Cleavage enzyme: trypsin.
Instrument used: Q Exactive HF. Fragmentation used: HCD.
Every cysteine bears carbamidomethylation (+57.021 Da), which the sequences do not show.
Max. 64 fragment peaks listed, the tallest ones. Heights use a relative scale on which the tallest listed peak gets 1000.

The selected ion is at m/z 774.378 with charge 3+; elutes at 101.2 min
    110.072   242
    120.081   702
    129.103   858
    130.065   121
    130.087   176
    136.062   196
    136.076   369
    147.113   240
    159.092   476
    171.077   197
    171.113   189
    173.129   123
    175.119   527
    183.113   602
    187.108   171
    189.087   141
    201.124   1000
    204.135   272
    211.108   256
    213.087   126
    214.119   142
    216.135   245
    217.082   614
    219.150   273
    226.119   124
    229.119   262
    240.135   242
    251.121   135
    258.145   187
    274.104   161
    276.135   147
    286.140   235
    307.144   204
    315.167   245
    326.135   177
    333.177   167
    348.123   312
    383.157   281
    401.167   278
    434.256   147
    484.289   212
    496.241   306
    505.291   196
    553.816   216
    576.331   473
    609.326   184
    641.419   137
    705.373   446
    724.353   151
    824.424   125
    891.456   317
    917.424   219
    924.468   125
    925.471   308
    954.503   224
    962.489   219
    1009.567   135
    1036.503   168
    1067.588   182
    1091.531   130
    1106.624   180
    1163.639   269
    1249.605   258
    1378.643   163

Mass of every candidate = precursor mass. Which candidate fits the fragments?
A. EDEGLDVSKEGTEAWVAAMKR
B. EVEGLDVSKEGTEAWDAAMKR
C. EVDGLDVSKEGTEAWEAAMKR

EVDGLDVSKEGTEAWEAAMKR, option C. Series b and y, matched ions: 4 for A, 5 for B and 12 for C.

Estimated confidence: confident
Fragment matches: 159.092 imm W, 175.119 y1, 201.124 a2, 211.108 b2-H2O, 229.119 b2, 286.140 internal DGL, 315.167 internal KEG, 326.135 b3-H2O, 383.157 b4-H2O, 401.167 b4, 434.256 y3, 496.241 b5-H2O, 505.291 y4, 576.331 y5, 705.373 y6, 891.456 y7, 925.471 b9-H2O, 962.489 y8, 1091.531 y9, 1249.605 y11, 1378.643 y12